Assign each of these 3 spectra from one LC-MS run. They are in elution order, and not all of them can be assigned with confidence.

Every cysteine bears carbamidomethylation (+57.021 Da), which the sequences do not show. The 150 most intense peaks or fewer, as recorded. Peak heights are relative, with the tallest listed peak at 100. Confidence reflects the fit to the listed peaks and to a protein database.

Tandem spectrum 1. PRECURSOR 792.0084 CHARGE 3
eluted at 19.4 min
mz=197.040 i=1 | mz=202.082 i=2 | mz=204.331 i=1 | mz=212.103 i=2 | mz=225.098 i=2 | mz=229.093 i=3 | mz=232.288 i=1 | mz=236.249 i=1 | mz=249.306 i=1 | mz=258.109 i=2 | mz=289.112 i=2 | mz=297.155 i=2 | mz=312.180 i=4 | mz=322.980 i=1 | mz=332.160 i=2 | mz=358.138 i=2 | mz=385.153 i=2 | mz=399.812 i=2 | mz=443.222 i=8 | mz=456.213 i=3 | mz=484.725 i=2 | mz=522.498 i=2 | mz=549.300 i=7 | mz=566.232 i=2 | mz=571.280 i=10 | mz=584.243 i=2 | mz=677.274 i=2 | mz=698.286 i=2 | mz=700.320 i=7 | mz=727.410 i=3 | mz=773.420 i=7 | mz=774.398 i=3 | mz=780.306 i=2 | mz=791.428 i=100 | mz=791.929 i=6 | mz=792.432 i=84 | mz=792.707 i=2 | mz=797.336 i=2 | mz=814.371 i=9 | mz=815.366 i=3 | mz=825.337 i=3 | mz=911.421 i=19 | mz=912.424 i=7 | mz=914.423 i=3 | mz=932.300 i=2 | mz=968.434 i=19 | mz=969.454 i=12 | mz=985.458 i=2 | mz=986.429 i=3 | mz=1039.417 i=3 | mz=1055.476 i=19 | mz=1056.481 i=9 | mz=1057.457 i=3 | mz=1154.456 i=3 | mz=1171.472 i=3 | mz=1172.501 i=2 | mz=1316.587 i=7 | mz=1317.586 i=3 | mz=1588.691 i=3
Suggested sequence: SSNNASSHSNAGGFSGPNEQMHR selected as M+1, almost certain, 98%
Chemical formula: C93H141N35O37S | Bonds covered: 12 of 22 | From protein: MIF4G domain-containing protein (LMXM_36_6060, E9AU41) | Organism: Leishmania mexicana
Explained peaks:
202.08: SN internal
212.10: PN internal
225.10: SH internal
229.09: NN internal
258.11: EQ internal
289.11: b3
312.18: y2
385.15: b4-H2O
443.22: y3
456.21: y7++
484.73: y8++
571.28: y4
700.32: y5
797.34: y6-NH3
814.37: y6
911.42: y7
912.42: y7 13C
968.43: y8
1039.42: b11-H2O
1055.48: y9
1056.48: y9 13C
1154.46: b13-NH3
1171.47: b13
1316.59: y12
1317.59: y12 13C
1588.69: y15

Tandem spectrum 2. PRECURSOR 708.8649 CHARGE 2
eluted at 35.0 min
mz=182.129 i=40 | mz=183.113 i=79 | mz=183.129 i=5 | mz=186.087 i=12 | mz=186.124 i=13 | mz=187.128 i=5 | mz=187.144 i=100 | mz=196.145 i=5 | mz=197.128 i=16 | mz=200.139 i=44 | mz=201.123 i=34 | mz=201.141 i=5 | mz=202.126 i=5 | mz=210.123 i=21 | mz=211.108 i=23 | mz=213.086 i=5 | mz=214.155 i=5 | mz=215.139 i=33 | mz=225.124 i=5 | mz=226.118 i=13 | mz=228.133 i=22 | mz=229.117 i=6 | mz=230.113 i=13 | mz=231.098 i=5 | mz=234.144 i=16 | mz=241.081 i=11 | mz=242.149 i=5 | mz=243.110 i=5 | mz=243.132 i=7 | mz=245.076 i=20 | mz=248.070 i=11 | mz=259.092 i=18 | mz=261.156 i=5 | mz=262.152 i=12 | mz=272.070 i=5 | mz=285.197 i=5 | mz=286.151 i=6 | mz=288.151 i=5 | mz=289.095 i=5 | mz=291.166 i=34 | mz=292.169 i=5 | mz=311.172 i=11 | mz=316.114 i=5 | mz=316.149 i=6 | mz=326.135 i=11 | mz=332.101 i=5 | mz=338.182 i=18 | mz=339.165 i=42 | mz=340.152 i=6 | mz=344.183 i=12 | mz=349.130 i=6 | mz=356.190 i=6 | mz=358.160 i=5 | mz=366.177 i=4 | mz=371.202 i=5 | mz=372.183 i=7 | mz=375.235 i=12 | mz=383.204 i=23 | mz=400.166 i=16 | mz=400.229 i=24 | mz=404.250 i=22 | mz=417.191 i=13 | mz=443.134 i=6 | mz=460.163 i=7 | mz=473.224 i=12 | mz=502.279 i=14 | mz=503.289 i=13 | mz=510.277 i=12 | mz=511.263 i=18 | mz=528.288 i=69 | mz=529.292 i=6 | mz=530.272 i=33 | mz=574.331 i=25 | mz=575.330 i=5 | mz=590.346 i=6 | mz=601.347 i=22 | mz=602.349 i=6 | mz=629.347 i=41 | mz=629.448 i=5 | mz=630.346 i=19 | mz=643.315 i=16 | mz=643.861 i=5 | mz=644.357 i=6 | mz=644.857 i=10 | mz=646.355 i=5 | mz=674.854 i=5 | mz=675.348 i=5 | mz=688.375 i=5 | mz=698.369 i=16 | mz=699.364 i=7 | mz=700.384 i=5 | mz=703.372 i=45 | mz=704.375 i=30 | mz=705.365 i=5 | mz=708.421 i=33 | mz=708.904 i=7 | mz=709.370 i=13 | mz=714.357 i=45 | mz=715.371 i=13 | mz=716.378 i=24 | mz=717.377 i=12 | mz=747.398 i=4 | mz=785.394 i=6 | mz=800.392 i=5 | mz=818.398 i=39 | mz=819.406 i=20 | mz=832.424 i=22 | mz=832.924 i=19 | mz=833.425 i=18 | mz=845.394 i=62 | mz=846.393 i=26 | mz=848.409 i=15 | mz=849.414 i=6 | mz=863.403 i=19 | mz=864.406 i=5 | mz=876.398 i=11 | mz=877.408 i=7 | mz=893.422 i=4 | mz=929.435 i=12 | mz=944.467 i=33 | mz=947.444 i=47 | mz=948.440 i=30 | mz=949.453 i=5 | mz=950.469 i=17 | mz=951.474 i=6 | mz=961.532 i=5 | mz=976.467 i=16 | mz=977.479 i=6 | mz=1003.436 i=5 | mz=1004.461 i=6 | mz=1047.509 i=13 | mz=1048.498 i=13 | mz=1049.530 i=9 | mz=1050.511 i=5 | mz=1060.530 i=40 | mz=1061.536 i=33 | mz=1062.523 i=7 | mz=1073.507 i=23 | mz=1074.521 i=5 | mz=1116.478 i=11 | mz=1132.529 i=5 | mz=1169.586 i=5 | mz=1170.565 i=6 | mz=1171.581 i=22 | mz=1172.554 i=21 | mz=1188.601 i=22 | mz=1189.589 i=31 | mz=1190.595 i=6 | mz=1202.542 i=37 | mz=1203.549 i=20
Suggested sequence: QVQLEDEAQLSR selected as M+1, almost certain, 99%
Chemical formula: C58H98N18O23 | Bonds covered: 9 of 11 | From protein: Uncharacterized protein (LMXM_06_0330, E9AKR1) | Organism: Leishmania mexicana
Explained peaks:
200.14: a2
201.14: a2 13C
210.12: b2-H2O
211.11: b2-NH3
228.13: b2
262.15: y2
316.11: DEA internal
338.18: b3-H2O
339.17: b3-NH3
340.15: LED-H2O internal
356.19: b3
358.16: LED internal
375.24: y3
503.29: y4
574.33: y5
575.33: y5 13C
699.36: prec-H2O++
703.37: y6
704.38: y6 13C
800.39: y7-H2O
818.40: y7
819.41: y7 13C
929.44: y8-H2O
947.44: y8
948.44: y8 13C
1060.53: y9
1061.54: y9 13C
1170.57: y10-H2O
1188.60: y10

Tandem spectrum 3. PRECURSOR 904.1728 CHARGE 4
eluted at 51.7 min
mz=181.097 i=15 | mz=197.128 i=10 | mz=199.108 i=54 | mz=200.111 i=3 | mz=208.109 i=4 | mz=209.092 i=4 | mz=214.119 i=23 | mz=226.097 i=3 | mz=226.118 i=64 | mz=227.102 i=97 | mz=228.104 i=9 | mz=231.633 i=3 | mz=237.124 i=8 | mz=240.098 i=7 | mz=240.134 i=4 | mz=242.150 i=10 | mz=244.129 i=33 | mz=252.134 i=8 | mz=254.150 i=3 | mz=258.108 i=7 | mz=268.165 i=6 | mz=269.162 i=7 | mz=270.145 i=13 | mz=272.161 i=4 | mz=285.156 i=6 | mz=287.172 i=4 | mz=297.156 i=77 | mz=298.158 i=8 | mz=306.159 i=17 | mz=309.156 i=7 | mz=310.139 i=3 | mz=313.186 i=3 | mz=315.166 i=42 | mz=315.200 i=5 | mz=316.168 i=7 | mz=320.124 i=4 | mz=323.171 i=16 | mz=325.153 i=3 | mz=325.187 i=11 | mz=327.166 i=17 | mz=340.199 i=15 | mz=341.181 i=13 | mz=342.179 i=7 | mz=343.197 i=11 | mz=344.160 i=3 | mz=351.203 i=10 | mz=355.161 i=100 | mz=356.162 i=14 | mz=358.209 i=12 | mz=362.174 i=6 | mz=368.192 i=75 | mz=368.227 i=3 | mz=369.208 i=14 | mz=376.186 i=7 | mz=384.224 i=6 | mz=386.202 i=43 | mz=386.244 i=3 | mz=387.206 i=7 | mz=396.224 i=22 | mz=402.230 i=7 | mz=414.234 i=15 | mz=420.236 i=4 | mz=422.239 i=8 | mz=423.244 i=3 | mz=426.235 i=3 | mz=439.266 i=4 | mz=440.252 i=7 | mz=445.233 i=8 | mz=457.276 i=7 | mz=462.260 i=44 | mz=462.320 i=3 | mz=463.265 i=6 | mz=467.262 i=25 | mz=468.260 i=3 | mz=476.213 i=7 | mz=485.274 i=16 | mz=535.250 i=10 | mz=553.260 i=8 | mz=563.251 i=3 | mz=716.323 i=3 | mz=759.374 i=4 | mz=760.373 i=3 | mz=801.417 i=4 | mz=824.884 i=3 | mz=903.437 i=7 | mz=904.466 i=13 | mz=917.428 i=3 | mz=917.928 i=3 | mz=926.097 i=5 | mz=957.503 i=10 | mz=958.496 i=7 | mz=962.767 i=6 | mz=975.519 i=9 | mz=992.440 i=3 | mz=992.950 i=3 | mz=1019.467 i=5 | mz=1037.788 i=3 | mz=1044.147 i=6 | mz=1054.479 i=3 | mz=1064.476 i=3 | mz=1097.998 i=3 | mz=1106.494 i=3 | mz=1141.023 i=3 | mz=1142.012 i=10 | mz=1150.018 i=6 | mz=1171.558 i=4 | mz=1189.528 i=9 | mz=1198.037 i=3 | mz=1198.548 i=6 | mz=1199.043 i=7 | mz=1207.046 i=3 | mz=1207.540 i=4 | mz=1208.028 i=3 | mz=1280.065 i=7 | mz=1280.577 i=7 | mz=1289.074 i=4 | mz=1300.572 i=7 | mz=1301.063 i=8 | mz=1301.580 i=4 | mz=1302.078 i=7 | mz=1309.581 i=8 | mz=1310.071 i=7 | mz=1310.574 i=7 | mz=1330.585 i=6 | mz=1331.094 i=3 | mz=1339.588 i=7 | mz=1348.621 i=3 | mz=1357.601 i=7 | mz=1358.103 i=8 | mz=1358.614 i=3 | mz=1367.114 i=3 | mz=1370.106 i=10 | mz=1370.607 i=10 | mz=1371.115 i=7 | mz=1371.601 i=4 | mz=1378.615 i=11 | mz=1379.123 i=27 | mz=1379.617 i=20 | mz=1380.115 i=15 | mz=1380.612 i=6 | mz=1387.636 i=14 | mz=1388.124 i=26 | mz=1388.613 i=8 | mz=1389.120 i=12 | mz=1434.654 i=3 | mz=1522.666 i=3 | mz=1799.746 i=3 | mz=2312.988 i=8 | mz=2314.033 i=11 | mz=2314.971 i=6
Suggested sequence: AAATAVPEQPTYN(+0.98)SSAAMWMTTNQDRELDMRR, less likely, 30% / AAATAVPEQPTYNSSAAMWMTTN(+0.98)QDRELDMRR, less likely, 25% / AAATAVPEQPTYNSSAAMWMTTNQDRELDMRR selected as M+1, less likely, 20% / AAATAVPEQPTYNSSAAMWMTTNQ(+0.98)DRELDMRR, less likely, 15%
From protein: Uncharacterized protein (LMXM_31_0350, E9B2F6) | Organism: Leishmania mexicana
Explained peaks for the leading candidate:
214.12: b3
226.12: AAT-H2O internal
231.63: y3++
244.13: AAT internal
254.15: TAV-H2O internal
268.17: AVP internal
272.16: TAV internal
287.17: a4
297.16: b4-H2O
298.16: b4-H2O 13C
309.16: QPT-H2O internal
315.17: b4
316.17: b4 13C
327.17: QPT internal
343.20: ATAV internal
344.16: PTY-H2O internal
355.16: PEQ internal
356.16: PEQ internal 13C
358.21: a5
362.17: PTY internal
368.19: b5-H2O
386.20: b5
387.21: b5 13C
445.23: y3-NH3
457.28: a6
462.26: y3
463.27: y3 13C
467.26: b6-H2O
485.27: b6
553.26: PEQPT internal
716.32: PEQPTY internal
801.42: y6-H2O
824.88: y13-NH3++
917.43: y14-H2O++
917.93: y14-H2O++ 13C
957.50: y7-H2O
975.52: y7
1054.48: y17-NH3++
1098.00: y18-NH3++
1106.49: y18++
1141.02: y19-H2O++
1150.02: y19++
1198.55: y20-H2O++
1199.04: y20-H2O++ 13C
1280.07: y21-H2O++
1280.58: y21-H2O++ 13C
1289.07: y21++
1330.59: y22-H2O++
1331.09: y22-H2O++ 13C
1339.59: y22++
1379.12: y23-H2O++
1379.62: y23-H2O++ 13C
1380.12: y23-H2O++ 13C2
1380.61: y23-H2O++ 13C3
1388.12: y23++

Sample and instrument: The sample was sourced from Leishmania mexicana MHOM/GT/2001/U1103. Promastigotes extracted with 1% octylglucoside, then 1M NaCl; flagellar skeletons purified by sucrose gradient centrifugation; FASP tryptic digestion; LC-MS/MS on Q Exactive; label-free quantitation (SINQ). Sample details: strain: MHOM/GT/2001/U1103 Cas9 T7; material: flagellar skeletons (axonemes) of promastigotes; genotype: parental (Cas9 T7); extract: detergent- and salt-insoluble flagellar skeleton fraction. Digested with trypsin. Fragmentation by HCD; spectra measured on Q Exactive.